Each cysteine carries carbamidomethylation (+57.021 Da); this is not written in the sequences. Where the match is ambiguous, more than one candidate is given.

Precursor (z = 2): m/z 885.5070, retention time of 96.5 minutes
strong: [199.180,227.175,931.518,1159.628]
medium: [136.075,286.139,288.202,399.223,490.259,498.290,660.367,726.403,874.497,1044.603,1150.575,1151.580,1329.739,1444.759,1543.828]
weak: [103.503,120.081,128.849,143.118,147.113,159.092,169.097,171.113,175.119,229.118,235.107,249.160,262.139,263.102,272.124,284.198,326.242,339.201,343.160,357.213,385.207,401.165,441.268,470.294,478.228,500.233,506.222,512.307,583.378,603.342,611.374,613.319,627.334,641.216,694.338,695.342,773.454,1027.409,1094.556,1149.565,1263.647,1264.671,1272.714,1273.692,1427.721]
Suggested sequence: IIVDGIDIGTLGLSDLR [near certain, 99%]
Modifications: none
Monoisotopic mass: 1768.9935 Da
Precursor mass error: +3.4 ppm
Matched intensity: 76%
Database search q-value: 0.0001
Source protein: Uncharacterized protein (AXG93_961s1000, A0A176VRU1)
Assigned peaks: 175.119 y1, 288.202 y2, 490.259 y4, 603.342 y5, 660.367 y6, 773.454 y7, 874.497 y8, 931.518 y9, 1044.603 y10, 1159.628 y11, 1272.714 y12, 1329.739 y13, 1444.759 y14, 1543.828 y15, 227.175 b2, 326.242 b3, 441.268 b4, 498.290 b5, 611.374 b6, 726.403 b7, 1427.721 y14-NH3, 199.180 a2, 470.294 a5, 583.378 a6, 143.118 int. GI-CO, 171.113 int. GI, 229.118 int. ID, 272.124 int. VDG, 284.198 int. LGL, 286.139 int. DGI, 385.207 int. IVDG, 399.223 int. GIDI, 401.165 int. DGID

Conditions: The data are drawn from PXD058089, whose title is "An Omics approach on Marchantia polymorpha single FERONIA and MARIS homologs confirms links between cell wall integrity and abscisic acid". The sample under study is from Marchantia polymorpha. Sample conditions: run type: fraction series; material: thallus with rhizoids; pooled conditions: Tak-1, Tak-2, Mpfer-1, Mpmri-1; extract: strong cation exchange fractionation; fraction: SCX fraction 7. Proteins were cut into peptides with trypsin. MS/MS on Q Exactive Plus, fragmentation by HCD.